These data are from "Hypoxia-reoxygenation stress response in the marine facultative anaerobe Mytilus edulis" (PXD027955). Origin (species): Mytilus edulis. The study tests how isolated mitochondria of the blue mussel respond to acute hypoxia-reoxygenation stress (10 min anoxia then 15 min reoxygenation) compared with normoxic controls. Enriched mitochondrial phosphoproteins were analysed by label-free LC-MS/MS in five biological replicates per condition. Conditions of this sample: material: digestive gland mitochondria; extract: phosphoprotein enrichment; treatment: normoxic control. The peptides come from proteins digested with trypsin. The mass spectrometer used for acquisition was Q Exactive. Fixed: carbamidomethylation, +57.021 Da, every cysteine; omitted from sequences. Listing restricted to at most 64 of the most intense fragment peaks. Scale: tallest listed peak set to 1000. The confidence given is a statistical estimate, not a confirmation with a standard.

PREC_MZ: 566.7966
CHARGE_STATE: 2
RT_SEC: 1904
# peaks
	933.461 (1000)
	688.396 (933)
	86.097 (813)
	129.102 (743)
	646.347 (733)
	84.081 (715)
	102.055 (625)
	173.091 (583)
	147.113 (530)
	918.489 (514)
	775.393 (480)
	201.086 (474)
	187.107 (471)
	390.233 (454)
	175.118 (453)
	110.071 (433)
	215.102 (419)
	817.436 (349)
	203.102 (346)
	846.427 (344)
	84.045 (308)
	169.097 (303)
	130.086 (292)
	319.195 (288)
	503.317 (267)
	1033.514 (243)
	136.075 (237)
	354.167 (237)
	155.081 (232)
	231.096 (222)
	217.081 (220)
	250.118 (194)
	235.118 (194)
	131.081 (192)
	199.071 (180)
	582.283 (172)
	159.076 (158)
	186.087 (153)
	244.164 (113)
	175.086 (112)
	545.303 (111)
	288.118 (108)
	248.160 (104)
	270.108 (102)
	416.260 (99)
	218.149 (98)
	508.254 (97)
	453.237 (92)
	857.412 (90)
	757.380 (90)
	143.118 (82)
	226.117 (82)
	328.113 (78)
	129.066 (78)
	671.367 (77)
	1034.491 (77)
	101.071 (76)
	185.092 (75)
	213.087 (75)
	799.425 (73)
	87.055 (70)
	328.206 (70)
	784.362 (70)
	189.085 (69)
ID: VDTEGQIATAK, 99%
Molecular formula: C47H81N13O19; Theoretical neutral mass: 1131.5772 Da; Precursor mass error: +1.3 ppm; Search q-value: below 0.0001; Protein's organism: Mytilus edulis; Neutral mass: 1131.579 Da; Residues the ladder does not order: G5-Q6
Assigned peaks: 84.05 [imm E-H2O], 84.08 [imm K-NH3], 86.10 [imm L/I], 101.07 [imm Q], 102.06 [imm E], 129.10 [y(1)-H2O], 130.09 [y(1)-NH3], 147.11 [y(1)], 187.11 [a(2)], 215.10 [b(2)], 218.15 [y(2)], 270.11 [int(TEG-H2O)], 288.12 [int(TEG)], 319.20 [y(3)], 390.23 [y(4)], 503.32 [y(5)], 508.25 [y(10)-H2O++], 671.37 [y(7)-NH3], 688.40 [y(7)], 799.43 [y(8)-H2O], 817.44 [y(8)], 918.49 [y(9)], 1033.51 [y(10)]